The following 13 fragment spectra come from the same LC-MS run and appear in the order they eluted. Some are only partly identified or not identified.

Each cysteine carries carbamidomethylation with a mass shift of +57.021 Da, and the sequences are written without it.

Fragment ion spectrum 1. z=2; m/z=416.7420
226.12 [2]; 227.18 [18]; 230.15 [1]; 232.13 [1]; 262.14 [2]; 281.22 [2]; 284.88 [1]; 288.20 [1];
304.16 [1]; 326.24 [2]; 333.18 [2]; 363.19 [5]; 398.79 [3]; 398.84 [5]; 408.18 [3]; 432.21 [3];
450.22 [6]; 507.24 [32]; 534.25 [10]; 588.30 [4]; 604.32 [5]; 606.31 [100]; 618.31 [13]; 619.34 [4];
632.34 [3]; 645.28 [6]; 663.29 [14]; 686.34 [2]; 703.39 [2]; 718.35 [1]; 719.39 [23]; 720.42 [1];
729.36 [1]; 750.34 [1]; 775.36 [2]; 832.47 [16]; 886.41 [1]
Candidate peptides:
1. ILVGSTDK	0.99
Explained peaks:
mz,ion
227.18,b2
262.14,y2
326.24,b3
363.19,y3
432.21,y4-18
450.22,y4
507.24,y5
588.30,y6-18
606.31,y6
719.39,y7
832.47,parent

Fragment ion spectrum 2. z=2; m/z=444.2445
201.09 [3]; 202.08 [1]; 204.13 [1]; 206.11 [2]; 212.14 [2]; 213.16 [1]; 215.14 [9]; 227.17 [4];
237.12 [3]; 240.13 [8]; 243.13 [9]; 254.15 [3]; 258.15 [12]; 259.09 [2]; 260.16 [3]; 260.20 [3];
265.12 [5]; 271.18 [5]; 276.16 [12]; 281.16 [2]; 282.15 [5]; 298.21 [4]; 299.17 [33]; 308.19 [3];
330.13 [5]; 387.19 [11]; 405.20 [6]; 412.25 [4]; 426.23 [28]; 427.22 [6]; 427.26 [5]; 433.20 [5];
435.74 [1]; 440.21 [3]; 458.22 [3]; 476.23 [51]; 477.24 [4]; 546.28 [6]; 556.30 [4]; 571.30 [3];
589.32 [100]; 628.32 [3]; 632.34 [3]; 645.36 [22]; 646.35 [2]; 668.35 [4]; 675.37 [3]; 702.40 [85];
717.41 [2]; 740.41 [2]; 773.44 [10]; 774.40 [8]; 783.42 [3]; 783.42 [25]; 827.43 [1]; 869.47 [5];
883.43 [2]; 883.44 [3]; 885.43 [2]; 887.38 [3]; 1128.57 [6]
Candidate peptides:
1. NALIAEEK	0.99
Explained peaks:
mz,ion
227.17,internal LI
258.15,y2-18
259.09,internal EE
271.18,a3
276.16,y2
281.16,b3-18
282.15,b3-17
298.21,internal ALI
299.17,b3
330.13,internal AEE
387.19,y3-18
405.20,y3
412.25,b4
435.74,parent-17^2
458.22,y4-18
476.23,y4
571.30,y5-18
589.32,y5
702.40,y6
773.44,y7

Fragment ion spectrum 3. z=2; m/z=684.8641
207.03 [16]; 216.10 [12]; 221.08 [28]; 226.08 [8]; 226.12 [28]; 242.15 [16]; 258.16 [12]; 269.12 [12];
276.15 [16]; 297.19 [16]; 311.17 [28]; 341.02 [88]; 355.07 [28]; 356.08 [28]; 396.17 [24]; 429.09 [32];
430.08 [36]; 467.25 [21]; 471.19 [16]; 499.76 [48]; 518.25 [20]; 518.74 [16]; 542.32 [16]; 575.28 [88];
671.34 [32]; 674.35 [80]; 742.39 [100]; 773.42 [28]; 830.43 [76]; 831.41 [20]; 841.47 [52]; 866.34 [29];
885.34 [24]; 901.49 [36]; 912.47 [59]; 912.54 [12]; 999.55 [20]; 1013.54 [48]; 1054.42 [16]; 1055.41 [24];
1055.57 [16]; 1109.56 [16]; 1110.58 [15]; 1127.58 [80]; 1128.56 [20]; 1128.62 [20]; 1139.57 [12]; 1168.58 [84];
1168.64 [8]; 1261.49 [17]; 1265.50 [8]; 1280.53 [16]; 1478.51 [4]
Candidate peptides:
1. LQNTAVAEGNPVR	0.90
Explained peaks:
mz,ion
242.15,b2
269.12,internal GNP
671.34,y6
742.39,y7
841.47,y8
1013.54,y10
1109.56,y11-18
1127.58,y11

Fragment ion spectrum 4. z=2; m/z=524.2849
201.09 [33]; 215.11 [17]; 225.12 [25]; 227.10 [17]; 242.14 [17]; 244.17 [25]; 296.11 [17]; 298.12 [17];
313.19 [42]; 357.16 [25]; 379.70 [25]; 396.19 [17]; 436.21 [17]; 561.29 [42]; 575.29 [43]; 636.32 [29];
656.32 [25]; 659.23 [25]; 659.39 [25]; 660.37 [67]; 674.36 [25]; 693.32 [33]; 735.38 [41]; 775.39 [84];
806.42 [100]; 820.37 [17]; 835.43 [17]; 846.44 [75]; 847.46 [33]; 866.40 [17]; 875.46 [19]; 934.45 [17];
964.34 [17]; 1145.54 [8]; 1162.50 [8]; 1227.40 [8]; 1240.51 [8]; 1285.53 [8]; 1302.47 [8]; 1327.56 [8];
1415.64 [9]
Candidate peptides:
1. IQAVSISDSK	0.90
Explained peaks:
mz,ion
225.12,b2-17
313.19,b3
436.21,y4
636.32,y6
735.38,y7
806.42,y8

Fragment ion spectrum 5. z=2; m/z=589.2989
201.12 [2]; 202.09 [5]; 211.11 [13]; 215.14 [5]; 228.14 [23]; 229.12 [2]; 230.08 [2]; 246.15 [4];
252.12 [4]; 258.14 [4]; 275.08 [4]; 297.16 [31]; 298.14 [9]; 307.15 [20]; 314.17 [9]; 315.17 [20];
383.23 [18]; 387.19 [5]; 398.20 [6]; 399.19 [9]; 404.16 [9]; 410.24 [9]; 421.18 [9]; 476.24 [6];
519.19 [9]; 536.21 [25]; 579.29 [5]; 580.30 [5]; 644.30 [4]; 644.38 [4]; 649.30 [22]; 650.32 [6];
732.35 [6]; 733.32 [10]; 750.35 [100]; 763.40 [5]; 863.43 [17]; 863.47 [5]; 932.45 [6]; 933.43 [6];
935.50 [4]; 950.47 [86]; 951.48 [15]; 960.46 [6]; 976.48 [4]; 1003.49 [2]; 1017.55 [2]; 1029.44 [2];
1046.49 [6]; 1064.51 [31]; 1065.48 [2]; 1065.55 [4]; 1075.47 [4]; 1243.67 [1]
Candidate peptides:
1. INSITLDNCK	0.99
Explained peaks:
mz,ion
211.11,b2-17
215.14,internal IT
228.14,b2
230.08,internal DN
275.08,internal NC
297.16,b3-18
298.14,b3-17
307.15,y2
315.17,b3
404.16,y3-17
410.24,b4-18
421.18,y3
519.19,y4-17
536.21,y4
580.30,parent-18^2
649.30,y5
732.35,y6-18
733.32,y6-17
750.35,y6
863.43,y7
932.45,y8-18
933.43,y8-17
950.47,y8
1046.49,y9-18
1064.51,y9

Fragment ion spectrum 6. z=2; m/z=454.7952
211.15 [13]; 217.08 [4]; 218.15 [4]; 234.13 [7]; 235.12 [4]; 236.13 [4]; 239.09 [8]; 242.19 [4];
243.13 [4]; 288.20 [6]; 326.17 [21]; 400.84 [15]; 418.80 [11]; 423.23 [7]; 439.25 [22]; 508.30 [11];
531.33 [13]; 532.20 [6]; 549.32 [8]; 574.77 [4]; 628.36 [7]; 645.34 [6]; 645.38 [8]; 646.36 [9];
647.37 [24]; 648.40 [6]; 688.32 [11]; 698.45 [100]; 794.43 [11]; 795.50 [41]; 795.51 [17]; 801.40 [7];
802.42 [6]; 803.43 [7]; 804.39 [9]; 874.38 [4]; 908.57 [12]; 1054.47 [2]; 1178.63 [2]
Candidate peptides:
1. LPPVELIK	0.75
Explained peaks:
mz,ion
211.15,b2
326.17,internal PVE
698.45,y6
795.50,y7

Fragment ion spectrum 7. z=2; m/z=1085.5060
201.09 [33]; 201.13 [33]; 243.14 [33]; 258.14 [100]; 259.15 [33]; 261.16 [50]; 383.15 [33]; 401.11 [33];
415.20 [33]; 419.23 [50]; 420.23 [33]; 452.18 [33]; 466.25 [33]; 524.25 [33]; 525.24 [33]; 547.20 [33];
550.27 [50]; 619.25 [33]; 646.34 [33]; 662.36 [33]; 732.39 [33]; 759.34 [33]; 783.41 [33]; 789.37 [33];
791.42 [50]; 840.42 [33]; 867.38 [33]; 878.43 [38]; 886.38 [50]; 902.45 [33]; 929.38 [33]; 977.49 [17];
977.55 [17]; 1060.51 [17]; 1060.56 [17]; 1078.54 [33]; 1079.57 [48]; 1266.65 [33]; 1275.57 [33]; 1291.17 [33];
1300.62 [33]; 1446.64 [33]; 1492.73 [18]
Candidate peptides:
1. SLGLEECDTSTVSLQMGTNK	0.90
Explained peaks:
mz,ion
201.13,b2
258.14,b3
261.16,y2
419.23,y4
550.27,y5
791.42,y7
878.43,y8
886.38,b8-18
977.49,y9
1060.56,y10-18
1078.54,y10
1266.65,y12

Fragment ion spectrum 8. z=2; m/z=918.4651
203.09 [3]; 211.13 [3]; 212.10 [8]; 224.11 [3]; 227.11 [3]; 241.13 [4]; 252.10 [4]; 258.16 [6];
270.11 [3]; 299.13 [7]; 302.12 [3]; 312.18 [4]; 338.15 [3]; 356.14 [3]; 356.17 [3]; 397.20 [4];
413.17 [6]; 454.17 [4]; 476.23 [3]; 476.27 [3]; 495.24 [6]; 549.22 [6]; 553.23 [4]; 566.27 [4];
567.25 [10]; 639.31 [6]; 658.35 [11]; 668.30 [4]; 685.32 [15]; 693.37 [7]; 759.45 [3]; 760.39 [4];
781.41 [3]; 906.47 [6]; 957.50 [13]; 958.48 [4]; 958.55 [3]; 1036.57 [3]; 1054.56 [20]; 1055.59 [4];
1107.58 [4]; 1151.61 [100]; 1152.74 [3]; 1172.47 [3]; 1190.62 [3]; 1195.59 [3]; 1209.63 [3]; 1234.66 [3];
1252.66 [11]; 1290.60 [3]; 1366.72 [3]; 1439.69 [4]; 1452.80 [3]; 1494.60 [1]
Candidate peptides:
1. DGPNSLTPPPTTPEWVK	0.90
Explained peaks:
mz,ion
212.10,internal PN
252.10,b3-18
270.11,b3
299.13,internal PNS
566.27,b6-18
567.25,b6-17
658.35,y5
685.32,b7
957.50,y8
1054.56,y9
1151.61,y10
1234.66,y11-18
1252.66,y11
1452.80,y13

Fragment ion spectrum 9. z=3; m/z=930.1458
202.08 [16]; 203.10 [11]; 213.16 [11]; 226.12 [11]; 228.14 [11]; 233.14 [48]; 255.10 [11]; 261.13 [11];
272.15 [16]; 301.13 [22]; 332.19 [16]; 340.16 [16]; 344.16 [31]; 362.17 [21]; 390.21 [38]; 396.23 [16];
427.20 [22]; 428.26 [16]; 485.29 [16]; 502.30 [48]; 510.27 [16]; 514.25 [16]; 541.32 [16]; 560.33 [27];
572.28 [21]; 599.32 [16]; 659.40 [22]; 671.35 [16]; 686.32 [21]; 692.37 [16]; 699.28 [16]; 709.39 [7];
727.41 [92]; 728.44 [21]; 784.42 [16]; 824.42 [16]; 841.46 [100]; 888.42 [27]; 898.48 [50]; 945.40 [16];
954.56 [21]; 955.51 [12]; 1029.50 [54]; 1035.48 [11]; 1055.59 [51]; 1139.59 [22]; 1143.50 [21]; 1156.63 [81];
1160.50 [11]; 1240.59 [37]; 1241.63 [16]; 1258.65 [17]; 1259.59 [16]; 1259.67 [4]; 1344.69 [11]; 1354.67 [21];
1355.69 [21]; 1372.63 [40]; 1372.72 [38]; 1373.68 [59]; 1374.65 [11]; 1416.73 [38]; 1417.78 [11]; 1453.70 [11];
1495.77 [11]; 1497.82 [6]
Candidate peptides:
1. IVATYHVNMAGTNPYTTINPQGINAK	0.90
Explained peaks:
mz,ion
213.16,b2
332.19,y3
344.16,internal PYT-18
362.17,internal PYT
396.23,internal PQGI
428.26,y4-17
502.30,y5
510.27,internal PQGIN
727.41,y7
784.42,b7
824.42,y8-17
841.46,y8
898.48,b8
1055.59,y10
1139.59,b11-18
1156.63,y11
1258.65,b12
1354.67,b13-18
1416.73,y13

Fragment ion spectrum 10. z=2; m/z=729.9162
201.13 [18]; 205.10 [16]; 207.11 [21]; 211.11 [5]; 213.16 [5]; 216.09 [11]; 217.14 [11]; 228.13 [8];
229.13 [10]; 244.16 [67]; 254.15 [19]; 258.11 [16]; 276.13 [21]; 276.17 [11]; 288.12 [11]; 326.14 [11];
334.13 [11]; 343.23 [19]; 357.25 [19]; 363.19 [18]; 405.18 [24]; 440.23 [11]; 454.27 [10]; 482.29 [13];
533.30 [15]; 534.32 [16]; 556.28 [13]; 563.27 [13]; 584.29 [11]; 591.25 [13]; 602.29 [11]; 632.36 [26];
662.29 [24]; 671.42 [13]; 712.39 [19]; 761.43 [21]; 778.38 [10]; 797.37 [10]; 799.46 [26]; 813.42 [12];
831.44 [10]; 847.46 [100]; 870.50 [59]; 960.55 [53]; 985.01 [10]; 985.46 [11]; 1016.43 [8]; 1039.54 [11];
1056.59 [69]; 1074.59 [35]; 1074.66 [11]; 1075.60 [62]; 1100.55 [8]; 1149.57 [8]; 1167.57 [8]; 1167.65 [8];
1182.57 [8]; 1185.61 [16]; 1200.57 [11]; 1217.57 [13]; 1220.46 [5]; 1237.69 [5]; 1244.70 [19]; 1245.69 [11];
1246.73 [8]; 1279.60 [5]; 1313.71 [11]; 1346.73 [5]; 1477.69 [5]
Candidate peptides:
1. LTGINISQVGLSTR	0.90
Explained peaks:
mz,ion
244.16,a3
254.15,b3-18
276.17,y2
533.30,y5
847.46,y8
960.55,y9
1056.59,y10-18
1074.59,y10
1244.70,y12

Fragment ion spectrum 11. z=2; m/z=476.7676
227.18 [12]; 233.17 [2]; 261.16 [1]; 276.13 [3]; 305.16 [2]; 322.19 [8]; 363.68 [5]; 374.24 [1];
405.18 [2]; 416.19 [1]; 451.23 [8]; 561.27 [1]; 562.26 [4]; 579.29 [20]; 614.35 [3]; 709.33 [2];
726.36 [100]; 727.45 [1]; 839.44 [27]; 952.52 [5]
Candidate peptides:
1. ILFQEFR	0.99
Explained peaks:
mz,ion
227.18,b2
233.17,internal LF-28
261.16,internal LF
276.13,internal FQ
305.16,y2-17
322.19,y2
363.68,y5^2
374.24,b3
405.18,internal FQE
451.23,y3
561.27,y4-18
562.26,y4-17
579.29,y4
709.33,y5-17
726.36,y5
839.44,y6
952.52,parent

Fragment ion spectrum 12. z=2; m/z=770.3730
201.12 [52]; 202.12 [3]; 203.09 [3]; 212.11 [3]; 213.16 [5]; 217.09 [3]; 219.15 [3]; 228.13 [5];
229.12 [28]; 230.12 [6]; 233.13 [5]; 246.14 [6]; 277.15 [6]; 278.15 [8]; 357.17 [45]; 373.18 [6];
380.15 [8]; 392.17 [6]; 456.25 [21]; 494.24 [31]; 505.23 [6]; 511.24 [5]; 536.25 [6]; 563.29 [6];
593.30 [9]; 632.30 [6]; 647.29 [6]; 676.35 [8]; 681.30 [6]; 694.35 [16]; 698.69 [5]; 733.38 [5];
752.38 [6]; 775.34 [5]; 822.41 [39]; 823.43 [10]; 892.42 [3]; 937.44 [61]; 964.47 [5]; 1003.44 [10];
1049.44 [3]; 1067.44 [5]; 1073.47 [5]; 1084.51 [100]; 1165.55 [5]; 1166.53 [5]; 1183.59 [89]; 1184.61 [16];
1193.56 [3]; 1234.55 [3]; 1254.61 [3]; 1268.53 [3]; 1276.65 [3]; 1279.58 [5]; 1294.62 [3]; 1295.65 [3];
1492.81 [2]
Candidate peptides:
1. DLQVFDQTVSTMR	0.99
Explained peaks:
mz,ion
201.12,a2
228.13,internal QV
229.12,b2
357.17,b3
456.25,b4
494.24,y4
593.30,y5
694.35,y6
822.41,y7
937.44,y8
1084.51,y9
1165.55,y10-18
1166.53,y10-17
1294.62,y11-17

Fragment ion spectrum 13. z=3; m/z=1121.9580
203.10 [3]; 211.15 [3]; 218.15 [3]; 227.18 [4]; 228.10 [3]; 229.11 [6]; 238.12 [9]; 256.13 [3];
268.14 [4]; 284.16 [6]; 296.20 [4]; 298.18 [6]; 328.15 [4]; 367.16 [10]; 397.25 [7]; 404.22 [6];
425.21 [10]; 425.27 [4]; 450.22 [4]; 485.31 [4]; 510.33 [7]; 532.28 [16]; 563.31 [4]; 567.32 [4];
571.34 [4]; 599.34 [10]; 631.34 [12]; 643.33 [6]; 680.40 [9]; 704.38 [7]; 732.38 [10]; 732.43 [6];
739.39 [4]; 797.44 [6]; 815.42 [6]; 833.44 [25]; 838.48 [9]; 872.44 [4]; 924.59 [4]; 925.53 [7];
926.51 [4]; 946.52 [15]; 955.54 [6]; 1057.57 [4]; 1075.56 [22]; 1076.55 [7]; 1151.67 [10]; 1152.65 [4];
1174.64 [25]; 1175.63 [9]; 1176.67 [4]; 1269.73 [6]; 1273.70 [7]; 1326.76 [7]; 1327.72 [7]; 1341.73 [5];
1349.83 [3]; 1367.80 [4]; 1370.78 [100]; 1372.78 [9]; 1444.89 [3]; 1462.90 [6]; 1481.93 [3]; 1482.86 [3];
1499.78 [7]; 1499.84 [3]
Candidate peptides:
1. LIVSPLSTLSGTVVIEGPTEPVVEITTVQTQR	0.90
Explained peaks:
mz,ion
227.18,b2
404.22,y3
510.33,b5
532.28,y4
631.34,y5
732.38,y6
815.42,y7-18
833.44,y7
924.59,b9
946.52,y8
1057.57,y9-18
1075.56,y9
1151.67,b12-18
1174.64,y10
1273.70,y11
1327.72,y25^2
1349.83,b14-18
1367.80,b14
1370.78,y12
1462.90,b15-18
1499.78,y13

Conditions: The sample analysed here came from Oncorhynchus mykiss. The proteins underwent trypsin digestion. Measured on TripleTOF 5600.